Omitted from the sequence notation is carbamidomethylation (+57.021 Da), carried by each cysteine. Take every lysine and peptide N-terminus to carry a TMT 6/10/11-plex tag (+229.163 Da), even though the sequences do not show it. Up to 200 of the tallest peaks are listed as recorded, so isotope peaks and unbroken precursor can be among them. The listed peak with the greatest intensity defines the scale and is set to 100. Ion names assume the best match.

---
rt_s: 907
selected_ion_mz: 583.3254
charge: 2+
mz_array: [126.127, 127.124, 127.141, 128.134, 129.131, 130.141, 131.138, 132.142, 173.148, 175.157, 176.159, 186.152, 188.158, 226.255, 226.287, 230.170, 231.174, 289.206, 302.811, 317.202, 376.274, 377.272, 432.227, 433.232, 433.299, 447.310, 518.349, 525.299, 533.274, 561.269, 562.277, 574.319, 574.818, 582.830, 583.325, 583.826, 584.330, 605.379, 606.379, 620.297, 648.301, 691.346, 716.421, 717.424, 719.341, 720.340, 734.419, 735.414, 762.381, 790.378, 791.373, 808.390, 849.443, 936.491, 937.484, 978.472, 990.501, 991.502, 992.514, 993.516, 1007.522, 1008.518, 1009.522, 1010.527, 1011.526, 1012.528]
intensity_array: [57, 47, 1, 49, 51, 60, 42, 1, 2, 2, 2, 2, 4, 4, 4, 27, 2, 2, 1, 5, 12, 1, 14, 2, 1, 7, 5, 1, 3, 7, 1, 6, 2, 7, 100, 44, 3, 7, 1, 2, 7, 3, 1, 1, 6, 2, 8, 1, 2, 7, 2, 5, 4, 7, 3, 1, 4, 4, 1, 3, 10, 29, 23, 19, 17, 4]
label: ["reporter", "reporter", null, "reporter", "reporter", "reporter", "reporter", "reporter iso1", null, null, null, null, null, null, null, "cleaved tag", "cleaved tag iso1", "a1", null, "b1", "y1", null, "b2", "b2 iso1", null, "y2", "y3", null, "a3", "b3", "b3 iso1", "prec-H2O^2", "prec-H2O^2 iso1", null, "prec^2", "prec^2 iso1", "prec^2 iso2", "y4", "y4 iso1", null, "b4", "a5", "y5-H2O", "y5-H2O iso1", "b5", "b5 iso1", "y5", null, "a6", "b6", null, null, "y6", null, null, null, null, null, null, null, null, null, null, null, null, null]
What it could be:
* SDESAAK	0.99
Calculated monoisotopic mass: 1164.6392 Da
Error: -2.5 ppm
Bonds covered: 6 of 6
From protein: Pumilio homolog 3 (PUM3, Q15397)
Protein positions: 100-106
Protein's organism: Homo sapiens
Measured neutral mass: 1164.636 Da

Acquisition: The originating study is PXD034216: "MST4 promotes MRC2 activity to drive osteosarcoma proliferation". The sample was taken from Homo sapiens. Experimental condition: strain: SaOS-2; material: osteosarcoma cells; tmt mix: MST4 overexpression and empty vector control, three replicates each. The digestion used trypsin. Measured on Orbitrap Fusion (HCD).